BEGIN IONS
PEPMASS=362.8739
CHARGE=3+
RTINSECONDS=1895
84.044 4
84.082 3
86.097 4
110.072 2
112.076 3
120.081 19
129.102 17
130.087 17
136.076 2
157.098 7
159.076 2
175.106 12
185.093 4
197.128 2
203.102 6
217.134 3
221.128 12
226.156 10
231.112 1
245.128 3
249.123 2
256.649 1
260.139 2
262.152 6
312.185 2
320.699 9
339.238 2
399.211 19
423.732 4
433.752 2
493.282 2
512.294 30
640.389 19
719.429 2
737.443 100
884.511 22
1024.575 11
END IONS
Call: TTFPKIHSR, 99%
Formula: C49H79N15O13; Monoisotopic mass: 1085.5982 Da; Mass error: +1.6 ppm; Matched intensity: 80%; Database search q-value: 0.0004; Source protein: Selenocysteine insertion sequence-binding protein 2 (SECISBP2, Q96T21); Position in protein: 619-627; Taxon: Homo sapiens; Order not shown by the fragments: S8-R9
Peak labels: 84.082 immonium K-NH3 | 86.097 immonium L/I | 110.072 immonium H | 120.081 immonium F | 175.106 a2 | 185.093 b2-H2O | 203.102 b2 | 221.128 internal-TF-CO | 226.156 internal-PK | 231.112 internal-TF-H2O | 245.128 y2-NH3 | 249.123 internal-TF | 256.649 y4++ | 262.152 y2 | 312.185 y5-NH3++ | 320.699 y5++ | 339.238 internal-PKI | 399.211 y3 | 433.752 y7-H2O++ | 493.282 y8++ | 512.294 y4 | 640.389 y5 | 719.429 y6-H2O | 737.443 y6 | 884.511 y7

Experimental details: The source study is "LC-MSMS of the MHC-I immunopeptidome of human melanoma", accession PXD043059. The material is from Homo sapiens. The sample: extract: MHC class I immunoprecipitated peptides. The experiment did not involve protease digestion of the sample. The peptides were measured on orbitrap.